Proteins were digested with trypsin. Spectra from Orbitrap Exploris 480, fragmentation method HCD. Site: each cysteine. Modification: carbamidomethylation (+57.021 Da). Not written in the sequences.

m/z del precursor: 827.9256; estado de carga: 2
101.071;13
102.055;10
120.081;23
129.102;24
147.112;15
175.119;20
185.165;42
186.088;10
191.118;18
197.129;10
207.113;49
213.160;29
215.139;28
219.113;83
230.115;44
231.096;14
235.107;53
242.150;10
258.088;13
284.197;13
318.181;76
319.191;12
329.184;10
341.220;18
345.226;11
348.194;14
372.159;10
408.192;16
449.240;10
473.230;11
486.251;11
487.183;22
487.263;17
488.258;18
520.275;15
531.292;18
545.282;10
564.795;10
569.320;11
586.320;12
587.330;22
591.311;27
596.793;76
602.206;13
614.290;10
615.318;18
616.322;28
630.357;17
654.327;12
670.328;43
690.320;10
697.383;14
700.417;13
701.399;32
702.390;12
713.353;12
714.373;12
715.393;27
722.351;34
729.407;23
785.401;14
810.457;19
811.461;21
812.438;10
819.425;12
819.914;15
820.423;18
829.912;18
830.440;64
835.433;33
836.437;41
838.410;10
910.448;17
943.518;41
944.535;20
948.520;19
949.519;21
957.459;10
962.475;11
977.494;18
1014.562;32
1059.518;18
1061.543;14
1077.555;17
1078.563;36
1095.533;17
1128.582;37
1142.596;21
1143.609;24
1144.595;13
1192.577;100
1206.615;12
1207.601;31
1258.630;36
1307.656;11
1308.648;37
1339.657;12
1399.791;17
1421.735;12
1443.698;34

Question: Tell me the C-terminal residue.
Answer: That is lysine (K).

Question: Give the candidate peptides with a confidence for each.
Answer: SFLTEEILMANSTAK (confidence 99%)

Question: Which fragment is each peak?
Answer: 147.11 is y1 | 319.19 is y3 | 520.28 is y5 | 591.31 is y6 | 722.35 is y7 | 835.43 is y8 | 948.52 is y9 | 1077.56 is y10 | 1206.62 is y11 | 1307.66 is y12 | 654.33 is y12 2+ | 235.11 is b2 | 348.19 is b3 | 449.24 is b4 | 820.42 is b7 | 129.10 is y1-H2O | 207.11 is a2 | 102.06 is immonium E | 120.08 is immonium F | 949.52 is y9 isotope
Probable co-eluting peptide: VIGQDEAIEAVADAVR, charge 2, m/z 828.43; its peaks: 175.12 is y1 | 213.16 is b2 | 345.23 is y3 | 531.29 is y5 | 630.36 is y6 | 701.40 is y7 | 713.35 is b7 | 830.44 is y8 | 943.52 is y9 | 1014.56 is y10 | 1143.61 is y11 | 1258.63 is y12